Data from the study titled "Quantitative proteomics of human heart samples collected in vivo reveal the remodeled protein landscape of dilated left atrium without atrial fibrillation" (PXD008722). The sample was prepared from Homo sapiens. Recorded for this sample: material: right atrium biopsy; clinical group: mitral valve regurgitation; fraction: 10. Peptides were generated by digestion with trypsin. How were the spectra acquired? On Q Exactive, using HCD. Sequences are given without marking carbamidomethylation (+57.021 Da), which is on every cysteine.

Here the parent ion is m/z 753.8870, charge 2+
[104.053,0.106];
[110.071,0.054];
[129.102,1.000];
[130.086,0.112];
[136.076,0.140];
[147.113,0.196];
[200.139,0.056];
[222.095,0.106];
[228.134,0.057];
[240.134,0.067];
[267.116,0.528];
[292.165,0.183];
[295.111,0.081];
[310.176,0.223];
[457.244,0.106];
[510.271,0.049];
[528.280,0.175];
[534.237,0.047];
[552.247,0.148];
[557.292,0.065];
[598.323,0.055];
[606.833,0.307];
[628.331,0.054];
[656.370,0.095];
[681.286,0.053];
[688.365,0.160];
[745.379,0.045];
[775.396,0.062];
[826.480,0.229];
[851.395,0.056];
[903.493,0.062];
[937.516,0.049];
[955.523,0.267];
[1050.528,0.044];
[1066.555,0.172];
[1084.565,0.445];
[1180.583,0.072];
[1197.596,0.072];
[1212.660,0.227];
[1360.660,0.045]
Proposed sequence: MYKEEGLKAFYK
Posterior probability: 99%
Calculated mass: 1505.7588 Da
Matched intensity: 90%
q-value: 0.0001
From protein: Solute carrier family 25 member 3 (SLC25A3, Q00325)
Location: 207-218
Taxon: Homo sapiens
Peak identities: M immonium (104.053); y1-18 (129.102); y1-17 (130.086); Y immonium (136.076); y1 (147.113); int. KA (200.139); a2 (267.116); y2-18 (292.165); b2 (295.111); y2 (310.176); y3 (457.244); y4-18 (510.271); y4 (528.280); b4-18 (534.237); b4 (552.247); y10-17^2 (598.323); y10^2 (606.833); y5 (656.370); b5 (681.286); y11^2 (688.365); parent-17^2 (745.379); y7 (826.480); b7 (851.395); y8-18 (937.516); y8 (955.523); b9 (1050.528); y9-18 (1066.555); y9 (1084.565); b10 (1197.596); y10 (1212.660); b11 (1360.660)